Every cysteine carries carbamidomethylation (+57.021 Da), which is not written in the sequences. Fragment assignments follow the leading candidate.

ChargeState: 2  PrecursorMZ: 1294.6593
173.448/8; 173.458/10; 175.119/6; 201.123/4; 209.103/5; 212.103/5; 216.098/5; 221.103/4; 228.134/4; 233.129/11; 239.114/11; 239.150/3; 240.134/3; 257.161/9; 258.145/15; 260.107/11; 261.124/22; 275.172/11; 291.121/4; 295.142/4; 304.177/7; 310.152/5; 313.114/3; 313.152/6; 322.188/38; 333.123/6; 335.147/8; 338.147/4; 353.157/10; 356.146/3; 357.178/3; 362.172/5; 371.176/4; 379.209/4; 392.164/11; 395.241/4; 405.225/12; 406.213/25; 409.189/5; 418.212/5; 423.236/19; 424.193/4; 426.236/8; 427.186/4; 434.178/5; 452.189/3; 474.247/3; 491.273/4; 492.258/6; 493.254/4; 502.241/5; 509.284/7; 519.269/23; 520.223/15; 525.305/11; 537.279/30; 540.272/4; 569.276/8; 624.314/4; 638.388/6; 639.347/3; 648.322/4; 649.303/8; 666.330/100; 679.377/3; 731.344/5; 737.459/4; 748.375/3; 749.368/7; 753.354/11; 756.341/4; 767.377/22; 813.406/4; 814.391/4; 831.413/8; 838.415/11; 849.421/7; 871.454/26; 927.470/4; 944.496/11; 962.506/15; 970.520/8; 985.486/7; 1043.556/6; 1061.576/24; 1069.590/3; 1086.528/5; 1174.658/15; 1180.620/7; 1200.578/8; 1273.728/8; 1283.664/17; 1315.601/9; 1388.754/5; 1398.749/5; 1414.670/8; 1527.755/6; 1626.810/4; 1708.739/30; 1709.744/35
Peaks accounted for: y5 at 666.330 | b3 at 322.188 | b5 at 537.279 | y3 at 406.213 | b10 at 1061.576 | b5-18 at 519.269 | internal-PY at 261.124 | y6 at 767.377 | b4 at 423.236 | y2-17 at 258.145 | b11 at 1174.658 | internal-PYMQ at 520.223 | b9 at 962.506 | b4-18 at 405.225 | y2 at 275.172 | internal-PY-28 at 233.129 | b9-18 at 944.496 | y7 at 838.415 | internal-PYM at 392.164 | internal-MQ at 260.107 | internal-PNTLV at 525.305 | internal-HT at 239.114 | internal-HTN at 353.157 | y2-18 at 257.161 | y11 at 1315.601 | b8-18 at 831.413 | internal-HTN-18 at 335.147 | y12 at 1414.670 | internal-PNTL at 426.236 | y10 at 1200.578 | b12 at 1273.728 | y4 at 569.276 | y5-17 at 649.303 | y6-18 at 749.368 | y8 at 985.486 | b3-18 at 304.177 | a5 at 509.284 | b8 at 849.421 | y13 at 1527.755 | internal-TNP at 313.152 | b10-18 at 1043.556 | internal-PNTLVI at 638.388 | b13 at 1388.754 | y9 at 1086.528 | internal-AHT at 310.152 | internal-TN at 216.098 | internal-TPY at 362.172 | internal-NP at 212.103 | b7-17 at 731.344 | internal-AH at 209.103 | internal-HT-18 at 221.103 | y14 at 1626.810 | a4 at 395.241 | internal-AHTN at 424.193 | internal-TNP-18 at 295.142 | b7 at 748.375
Peptide: IAHTNPNTLVIVDNTFATPYMQK (favoured); else LAHTNPNTLVIVDNTFATPYMQK (outside chance)
Neutral mass: 2587.304 Da

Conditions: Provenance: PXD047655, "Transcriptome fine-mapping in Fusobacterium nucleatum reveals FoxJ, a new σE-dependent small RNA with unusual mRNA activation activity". The sample was sourced from Fusobacterium nucleatum subsp. nucleatum ATCC 23726. The sample: strain: ATCC 23726; material: cells; genome: NZ_CP028109.1. The digestion used trypsin. Tandem mass spectra were obtained on Orbitrap Fusion by means of HCD fragmentation.